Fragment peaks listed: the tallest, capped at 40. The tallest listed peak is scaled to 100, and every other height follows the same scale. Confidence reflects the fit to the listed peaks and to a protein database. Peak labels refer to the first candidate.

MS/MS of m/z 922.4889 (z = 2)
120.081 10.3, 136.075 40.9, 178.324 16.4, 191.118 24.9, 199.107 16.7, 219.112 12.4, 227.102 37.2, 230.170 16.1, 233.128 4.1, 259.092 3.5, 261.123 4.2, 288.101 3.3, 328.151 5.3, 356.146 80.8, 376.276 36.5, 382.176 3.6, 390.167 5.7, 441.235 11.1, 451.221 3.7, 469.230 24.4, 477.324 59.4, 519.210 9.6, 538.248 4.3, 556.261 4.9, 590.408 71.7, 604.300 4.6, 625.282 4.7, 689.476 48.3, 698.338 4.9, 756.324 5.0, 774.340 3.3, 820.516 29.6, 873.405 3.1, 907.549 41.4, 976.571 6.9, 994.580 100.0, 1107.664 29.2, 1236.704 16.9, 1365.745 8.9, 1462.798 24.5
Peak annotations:
376.276,y_1
477.324,y_2
590.408,y_3
689.476,y_4
820.516,y_5
907.549,y_6
994.580,y_7
1107.664,y_8
1236.704,y_9
1365.745,y_10
1462.798,y_11
219.112,b_2
382.176,b_3
976.571,y_7-H2O
191.118,a_2
199.107,internal PE-CO
227.102,internal PE
233.128,internal YP-CO
259.092,internal EE
261.123,internal YP
356.146,internal PEE
390.167,internal YPE
469.230,internal PEEI
519.210,internal YPEE
556.261,internal PEEIS
120.081,imm(F)
136.075,imm(Y)
230.170,cleaved tag
Best candidate: AFYPEEISSMVLTK(+229.16)
Conf.: 99%
Next best: none
Elemental formula: C82[13C]4H135N16[15N]O25S; Monoisotopic mass: 1842.9640 Da; Share of listed intensity explained: 92%; Bond coverage: 12 of 13; Order not shown by the fragments: A1-F2

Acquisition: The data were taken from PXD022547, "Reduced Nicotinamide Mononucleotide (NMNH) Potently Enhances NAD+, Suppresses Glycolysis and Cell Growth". Derived from Homo sapiens. Recorded for this sample: material: cultured cells. Proteins were proteolysed with trypsin. MS instrument: Orbitrap Fusion Lumos | fragmentation: HCD.